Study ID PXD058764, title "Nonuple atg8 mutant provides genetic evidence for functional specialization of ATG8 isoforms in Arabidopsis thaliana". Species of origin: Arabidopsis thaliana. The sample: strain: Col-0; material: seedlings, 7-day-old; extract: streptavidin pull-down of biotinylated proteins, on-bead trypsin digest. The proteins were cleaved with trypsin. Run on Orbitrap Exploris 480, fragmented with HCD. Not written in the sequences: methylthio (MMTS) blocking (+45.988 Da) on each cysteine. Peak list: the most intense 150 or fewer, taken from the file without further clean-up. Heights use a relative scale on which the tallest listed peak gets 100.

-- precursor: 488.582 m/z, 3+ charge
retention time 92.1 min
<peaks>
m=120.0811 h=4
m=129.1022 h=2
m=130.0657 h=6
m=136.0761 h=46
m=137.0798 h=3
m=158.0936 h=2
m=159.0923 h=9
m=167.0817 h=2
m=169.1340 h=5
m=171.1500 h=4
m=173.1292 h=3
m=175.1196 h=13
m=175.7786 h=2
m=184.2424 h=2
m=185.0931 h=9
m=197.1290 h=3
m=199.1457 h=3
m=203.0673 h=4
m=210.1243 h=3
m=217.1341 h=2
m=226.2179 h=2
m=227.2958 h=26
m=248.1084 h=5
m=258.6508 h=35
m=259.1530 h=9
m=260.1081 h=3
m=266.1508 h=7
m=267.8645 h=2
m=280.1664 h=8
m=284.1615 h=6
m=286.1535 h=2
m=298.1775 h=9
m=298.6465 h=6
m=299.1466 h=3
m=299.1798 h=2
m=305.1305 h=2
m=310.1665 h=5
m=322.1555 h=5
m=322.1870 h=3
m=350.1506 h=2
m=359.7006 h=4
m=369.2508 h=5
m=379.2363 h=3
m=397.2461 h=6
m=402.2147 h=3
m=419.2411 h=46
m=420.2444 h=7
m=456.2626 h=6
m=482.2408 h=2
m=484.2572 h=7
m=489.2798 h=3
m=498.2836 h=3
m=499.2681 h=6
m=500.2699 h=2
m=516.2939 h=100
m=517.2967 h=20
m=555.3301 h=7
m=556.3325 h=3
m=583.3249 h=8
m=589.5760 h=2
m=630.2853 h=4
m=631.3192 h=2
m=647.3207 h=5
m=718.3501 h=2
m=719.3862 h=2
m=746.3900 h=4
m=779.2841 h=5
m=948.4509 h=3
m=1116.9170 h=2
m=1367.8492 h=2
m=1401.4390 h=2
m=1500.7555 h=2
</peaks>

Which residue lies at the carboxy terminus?
Arginine, R.

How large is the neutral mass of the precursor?
Multiplying (m/z − 1.00728) by 3 gives a neutral mass of 1462.724 Da.

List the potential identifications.
  VPSIWYSN(deam)PPFR (confidence 0.99)

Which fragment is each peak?
175.1196: y1 | 322.1870: y2 | 419.2411: y3 | 210.1243: y3++ | 516.2939: y4 | 258.6508: y4++ | 631.3192: y5 | 718.3501: y6 | 197.1290: b2 | 284.1615: b3 | 397.2461: b4 | 583.3249: b5 | 746.3900: b6 | 948.4509: b8 | 158.0936: y1-NH3 | 402.2147: y3-NH3 | 498.2836: y4-H2O | 499.2681: y4-NH3 | 266.1508: b3-H2O | 379.2363: b4-H2O | 169.1340: a2 | 369.2508: a4 | 555.3301: a5 | 167.0817: PS-H2O internal | 185.0931: PS internal | 203.0673: SN(deam) internal | 280.1664: PSI-H2O internal | 298.1775: PSI internal | 322.1555: WY-CO internal | 350.1506: WY internal | 484.2572: PSIW internal | 647.3207: PSIWY internal | 120.0811: imm F | 136.0761: imm Y | 159.0923: imm W | 137.0798: imm Y isotope | 259.1530: y4++ isotope | 299.1798: PSI internal isotope | 420.2444: y3 isotope | 500.2699: y4-NH3 isotope | 517.2967: y4 isotope | 556.3325: a5 isotope

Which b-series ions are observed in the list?
b2, b3, b4, b5, b6 and b8.

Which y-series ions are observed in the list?
y1, y2, y3, y4, y5 and y6.